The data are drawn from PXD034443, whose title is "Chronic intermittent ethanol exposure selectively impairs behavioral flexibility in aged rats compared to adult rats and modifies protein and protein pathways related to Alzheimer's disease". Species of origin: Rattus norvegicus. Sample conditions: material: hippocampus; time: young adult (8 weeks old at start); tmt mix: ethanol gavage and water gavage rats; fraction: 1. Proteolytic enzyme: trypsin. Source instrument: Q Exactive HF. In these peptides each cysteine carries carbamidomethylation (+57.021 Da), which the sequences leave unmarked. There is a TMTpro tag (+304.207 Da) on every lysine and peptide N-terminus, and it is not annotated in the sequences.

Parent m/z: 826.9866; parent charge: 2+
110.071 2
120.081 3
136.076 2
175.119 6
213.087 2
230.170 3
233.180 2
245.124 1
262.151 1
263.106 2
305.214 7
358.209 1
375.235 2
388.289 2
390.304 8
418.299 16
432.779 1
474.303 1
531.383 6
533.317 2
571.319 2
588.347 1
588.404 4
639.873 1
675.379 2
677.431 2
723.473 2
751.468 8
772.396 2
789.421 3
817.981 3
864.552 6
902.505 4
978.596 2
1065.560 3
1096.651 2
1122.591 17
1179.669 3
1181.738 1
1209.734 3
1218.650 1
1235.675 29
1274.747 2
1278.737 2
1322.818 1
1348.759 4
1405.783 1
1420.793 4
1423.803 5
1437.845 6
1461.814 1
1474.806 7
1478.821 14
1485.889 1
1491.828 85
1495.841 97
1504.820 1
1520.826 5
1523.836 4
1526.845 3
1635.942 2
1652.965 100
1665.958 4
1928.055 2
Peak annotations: 175.119 -> y1 +R | 262.151 -> y2 +S | 375.235 -> y3 +L | 474.303 -> y4 +V | 588.347 -> y5 +N | 675.379 -> y6 +S | 789.421 -> y7 +N | 902.505 -> y8 +L | 1065.560 -> y9 +Y | 1122.591 -> y10 +G | 1235.675 -> y11 +L | 418.299 -> b1 +I | 531.383 -> b2 +L | 588.404 -> b3 +G | 751.468 -> b4 +Y | 864.552 -> b5 +L | 978.596 -> b6 +N | 1179.669 -> b8 +SN | 1278.737 -> b9 +V | 245.124 -> y2-NH3 | 358.209 -> y3-NH3 | 571.319 -> y5-NH3 | 772.396 -> y7-NH3 | 1218.650 -> y11-NH3 | 390.304 -> a1 | 723.473 -> a4 | 817.981 -> precursor-H2O++ | 1652.965 -> precursor | 136.076 -> imm(Y) | 305.214 -> tag ion
Suggested sequence: ILGYLNSNVLSR, very strong
Mods: only the fixed ones
Elemental formula: C68[13C]7H126N18[15N]2O21
Calculated mass: 1651.9582 Da
Error: +0.3 ppm
Share of listed intensity explained: 47%
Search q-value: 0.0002
Measured neutral mass: 1651.959 Da
Stretches of unproven order: none